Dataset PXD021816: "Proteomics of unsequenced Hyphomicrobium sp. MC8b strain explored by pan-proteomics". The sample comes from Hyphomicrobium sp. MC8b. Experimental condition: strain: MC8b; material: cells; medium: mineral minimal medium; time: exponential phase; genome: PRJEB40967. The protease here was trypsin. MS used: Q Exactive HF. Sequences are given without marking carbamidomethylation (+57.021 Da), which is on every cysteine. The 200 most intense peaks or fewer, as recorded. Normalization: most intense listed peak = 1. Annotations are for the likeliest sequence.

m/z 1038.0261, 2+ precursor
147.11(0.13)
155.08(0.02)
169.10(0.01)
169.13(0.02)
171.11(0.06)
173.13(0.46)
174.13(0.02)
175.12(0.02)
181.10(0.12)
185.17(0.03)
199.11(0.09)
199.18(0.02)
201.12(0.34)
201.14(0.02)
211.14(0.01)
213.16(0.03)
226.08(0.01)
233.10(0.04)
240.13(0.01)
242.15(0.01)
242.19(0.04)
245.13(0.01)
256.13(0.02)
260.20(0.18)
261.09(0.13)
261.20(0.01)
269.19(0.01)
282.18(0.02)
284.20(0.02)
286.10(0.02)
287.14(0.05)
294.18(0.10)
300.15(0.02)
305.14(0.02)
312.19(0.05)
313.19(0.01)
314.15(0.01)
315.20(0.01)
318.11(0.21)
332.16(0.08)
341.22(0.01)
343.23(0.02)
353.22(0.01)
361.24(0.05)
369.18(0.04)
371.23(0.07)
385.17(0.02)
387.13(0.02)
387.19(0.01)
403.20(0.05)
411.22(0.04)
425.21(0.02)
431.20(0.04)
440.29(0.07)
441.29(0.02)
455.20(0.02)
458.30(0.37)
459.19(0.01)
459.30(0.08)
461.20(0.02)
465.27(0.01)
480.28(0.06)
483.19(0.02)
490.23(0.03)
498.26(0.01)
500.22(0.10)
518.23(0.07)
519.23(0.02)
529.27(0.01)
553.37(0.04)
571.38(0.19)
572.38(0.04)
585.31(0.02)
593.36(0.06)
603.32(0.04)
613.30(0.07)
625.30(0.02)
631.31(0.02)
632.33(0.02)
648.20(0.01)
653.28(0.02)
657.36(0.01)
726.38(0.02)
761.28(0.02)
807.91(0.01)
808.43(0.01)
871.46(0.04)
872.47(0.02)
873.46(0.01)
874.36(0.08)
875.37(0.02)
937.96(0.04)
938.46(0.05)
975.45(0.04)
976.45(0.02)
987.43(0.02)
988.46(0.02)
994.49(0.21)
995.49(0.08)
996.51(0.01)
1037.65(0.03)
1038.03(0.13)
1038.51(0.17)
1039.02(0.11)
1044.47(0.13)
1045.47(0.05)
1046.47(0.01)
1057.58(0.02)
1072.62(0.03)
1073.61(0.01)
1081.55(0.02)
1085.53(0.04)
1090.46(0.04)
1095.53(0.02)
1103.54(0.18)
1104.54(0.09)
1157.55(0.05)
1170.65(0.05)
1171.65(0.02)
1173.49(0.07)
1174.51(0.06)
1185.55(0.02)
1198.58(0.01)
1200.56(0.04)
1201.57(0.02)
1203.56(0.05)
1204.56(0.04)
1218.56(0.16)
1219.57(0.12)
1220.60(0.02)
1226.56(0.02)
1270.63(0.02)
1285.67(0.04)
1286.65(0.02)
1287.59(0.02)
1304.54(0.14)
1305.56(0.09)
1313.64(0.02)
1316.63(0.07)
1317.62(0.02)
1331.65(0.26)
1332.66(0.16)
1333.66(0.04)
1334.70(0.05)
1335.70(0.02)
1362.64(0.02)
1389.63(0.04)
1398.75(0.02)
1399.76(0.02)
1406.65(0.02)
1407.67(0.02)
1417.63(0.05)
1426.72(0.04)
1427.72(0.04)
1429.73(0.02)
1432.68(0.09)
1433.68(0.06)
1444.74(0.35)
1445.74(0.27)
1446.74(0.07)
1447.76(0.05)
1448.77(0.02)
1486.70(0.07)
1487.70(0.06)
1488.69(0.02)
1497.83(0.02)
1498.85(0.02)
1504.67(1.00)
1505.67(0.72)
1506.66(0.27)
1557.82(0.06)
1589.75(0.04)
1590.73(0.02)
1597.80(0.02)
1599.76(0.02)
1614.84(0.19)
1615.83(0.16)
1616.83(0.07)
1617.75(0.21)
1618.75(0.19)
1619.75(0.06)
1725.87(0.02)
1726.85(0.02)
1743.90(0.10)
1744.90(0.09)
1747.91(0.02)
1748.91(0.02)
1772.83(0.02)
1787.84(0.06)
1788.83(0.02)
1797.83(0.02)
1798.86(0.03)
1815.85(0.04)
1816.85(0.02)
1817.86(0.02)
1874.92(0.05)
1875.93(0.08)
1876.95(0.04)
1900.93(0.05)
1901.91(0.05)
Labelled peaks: 147.11: y1 +K | 260.20: y2 +L | 361.24: y3 +T | 458.30: y4 +P | 571.38: y5 +L | 1081.55: y9 | 1218.56: y10 +D(na) | 1331.65: y11 +L | 1444.74: y12 +L | 1557.82: y13 +I | 1614.84: y14 +G | 1743.90: y15 +E | 1874.92: y16 +M | 937.96: y16²⁺ | 201.12: b2 +SI | 332.16: b3 +M | 461.20: b4 +E | 518.23: b5 +G | 631.31: b6 +I | 994.49: b9 +LLD(na) | 1095.53: b10 +T | 1389.63: b12 +MY | 1504.67: b13 +D | 1617.75: b14 +L | 1815.85: b16 +PT | 242.19: y2-H2O | 343.23: y3-H2O | 440.29: y4-H2O | 553.37: y5-H2O | 1200.56: y10-H2O | 1313.64: y11-H2O | 1426.72: y12-H2O | 1427.72: y12-NH3 | 1725.87: y15-H2O | 314.15: b3-H2O | 500.22: b5-H2O | 613.30: b6-H2O | 726.38: b7-H2O | 1797.83: b16-H2O | 173.13: a2 | 490.23: a5 | 603.32: a6 | 1589.75: a14 | 171.11: GI internal | 181.10: PT-H2O internal | 199.11: PT internal | 211.14: LP internal | 233.10: TM internal | 245.13: IM internal | 261.09: ME internal | 284.20: GIL internal | 294.18: LPT-H2O internal | 300.15: EGI internal | 312.19: LPT internal | 318.11: MEG internal | 431.20: IMEG internal | 483.19: LD(na)TM internal | 174.13: a2 13C | 261.20: y2 13C | 441.29: y4-H2O 13C | 459.30: y4 13C | 519.23: b5 13C | 572.38: y5 13C | 938.46: y16²⁺ 13C | 995.49: b9 13C | 1201.57: y10-H2O 13C | 1219.57: y10 13C | 1332.66: y11 13C | 1333.66: y11 13C2 | 1445.74: y12 13C | 1446.74: y12 13C2 | 1505.67: b13 13C | 1506.66: b13 13C2 | 1615.83: y14 13C | 1616.83: y14 13C2 | 1618.75: b14 13C | 1619.75: b14 13C2 | 1744.90: y15 13C | 1816.85: b16 13C | 1817.86: b16 13C2 | 1875.93: y16 13C | 1876.95: y16 13C2
What it could be:
#1 SIMEGILLDTMYDLPTLK, carrying a sodium ion in place of a proton (+21.982 Da) at an undetermined site (90%)
Neutral mass: 2074.038 Da